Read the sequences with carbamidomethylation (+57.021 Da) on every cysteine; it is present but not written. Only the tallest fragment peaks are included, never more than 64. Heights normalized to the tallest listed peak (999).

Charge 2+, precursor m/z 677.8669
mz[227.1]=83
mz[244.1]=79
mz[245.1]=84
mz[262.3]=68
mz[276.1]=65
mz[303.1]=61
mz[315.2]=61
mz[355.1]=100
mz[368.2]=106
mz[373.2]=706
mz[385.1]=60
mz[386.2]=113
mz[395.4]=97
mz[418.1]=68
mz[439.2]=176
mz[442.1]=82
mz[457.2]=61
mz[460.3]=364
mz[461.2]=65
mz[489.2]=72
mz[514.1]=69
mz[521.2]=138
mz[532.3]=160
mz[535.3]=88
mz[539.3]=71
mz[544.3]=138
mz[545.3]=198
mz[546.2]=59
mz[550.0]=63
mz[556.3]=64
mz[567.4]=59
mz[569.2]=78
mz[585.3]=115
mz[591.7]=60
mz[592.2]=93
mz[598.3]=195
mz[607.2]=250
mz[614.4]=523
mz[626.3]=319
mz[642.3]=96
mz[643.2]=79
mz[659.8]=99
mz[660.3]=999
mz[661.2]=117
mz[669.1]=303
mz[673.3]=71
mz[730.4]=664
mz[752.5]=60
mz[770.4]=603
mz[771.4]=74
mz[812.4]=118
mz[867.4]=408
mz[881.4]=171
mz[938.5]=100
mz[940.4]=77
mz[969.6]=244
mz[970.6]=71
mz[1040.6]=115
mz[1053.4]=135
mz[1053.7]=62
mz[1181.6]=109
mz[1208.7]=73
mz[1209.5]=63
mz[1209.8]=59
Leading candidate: TAAAAAQPKPSVDK (very strong)
Molecular formula: C58H99N17O20; Theoretical neutral mass: 1353.7252 Da; Precursor mass error: -4.4 ppm; Protein match: Uncharacterized protein (AB1Y20_011073, A0AB34IPF2); Protein positions: 987-1000; Neutral mass: 1353.719 Da; Order not fixed by the main ion series: T1-A3, P10-V12
Fragment ions: 770.4 = y7, 669.1 = p-H2O++, 969.6 = y9, 545.3 = y5, 439.2 = b6-H2O, 1040.6 = y10, 585.3 = b7, 386.2 = b5, 368.2 = b5-H2O, 245.1 = y2-NH3, 227.1 = b3-NH3, 771.4 = y7 isotope, 1208.7 = b13, 673.3 = y6, 970.6 = y9 isotope, 262.3 = y2, 556.3 = y11++, 315.2 = b4, 457.2 = b6, 752.5 = y7-H2O, 546.2 = y5 isotope, 567.4 = b7-H2O

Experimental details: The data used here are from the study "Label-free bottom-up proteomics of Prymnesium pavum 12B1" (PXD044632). The sample under study is from Prymnesium parvum. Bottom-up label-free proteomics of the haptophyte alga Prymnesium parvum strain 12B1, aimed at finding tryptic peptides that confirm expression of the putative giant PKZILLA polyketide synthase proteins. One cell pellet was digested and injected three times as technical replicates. Conditions of this sample: strain: 12B1; material: lyophilized cell pellet; extract: tryptic peptides (urea/SDS lysate). Digestion was done with trypsin. Run on Orbitrap Fusion, fragmented with CID. Fragment masses are of low resolution, good to about 0.5 m/z.